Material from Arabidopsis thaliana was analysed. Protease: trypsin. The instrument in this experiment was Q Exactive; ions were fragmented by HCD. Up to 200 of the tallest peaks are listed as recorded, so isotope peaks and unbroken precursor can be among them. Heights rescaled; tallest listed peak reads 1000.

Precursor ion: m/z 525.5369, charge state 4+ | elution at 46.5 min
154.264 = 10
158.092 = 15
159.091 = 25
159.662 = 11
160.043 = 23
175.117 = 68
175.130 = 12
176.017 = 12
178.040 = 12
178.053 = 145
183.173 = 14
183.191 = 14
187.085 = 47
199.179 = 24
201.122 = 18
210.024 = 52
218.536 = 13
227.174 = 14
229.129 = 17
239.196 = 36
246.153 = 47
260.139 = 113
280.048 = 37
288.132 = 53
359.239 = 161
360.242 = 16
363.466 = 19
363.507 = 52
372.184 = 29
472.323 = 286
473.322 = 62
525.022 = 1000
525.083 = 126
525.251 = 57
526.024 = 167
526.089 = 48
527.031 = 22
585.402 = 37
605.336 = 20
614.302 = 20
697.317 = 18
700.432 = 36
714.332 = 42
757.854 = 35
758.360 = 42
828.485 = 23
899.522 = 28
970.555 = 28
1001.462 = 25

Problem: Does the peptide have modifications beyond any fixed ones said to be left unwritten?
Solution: No modifications to list.

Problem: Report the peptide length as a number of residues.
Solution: Residues: 19.

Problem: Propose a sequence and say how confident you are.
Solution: TWGGKEENVKAAQDILLAR 0.99

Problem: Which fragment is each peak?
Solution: y(4)+ = 472.323 | y(3)+ = 359.239 | a(2)+ = 260.139 | y(1)+ = 175.117 | y(4)+ isotope = 473.322 | b(2)+ = 288.132 | y(2)+ = 246.153 | b(14)++ isotope = 758.360 | y(5)+ = 585.402 | y(6)+ = 700.432 | b(14)++ = 757.854 | internal GGKE = 372.184 | y(9)+ = 970.555 | y(8)+ = 899.522 | b(9)+ = 1001.462 | immonium W = 159.091 | internal IL-CO = 199.179 | y(7)+ = 828.485 | y(2)-NH3+ = 229.129 | y(3)+ isotope = 360.242 | y(1)-NH3+ = 158.092 | internal IL = 227.174

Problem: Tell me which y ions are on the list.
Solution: y1, y2, y3, y4, y5, y6, y7, y8 and y9.

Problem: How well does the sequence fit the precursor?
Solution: Error in ppm: +0.7 (calculated m/z 525.5366).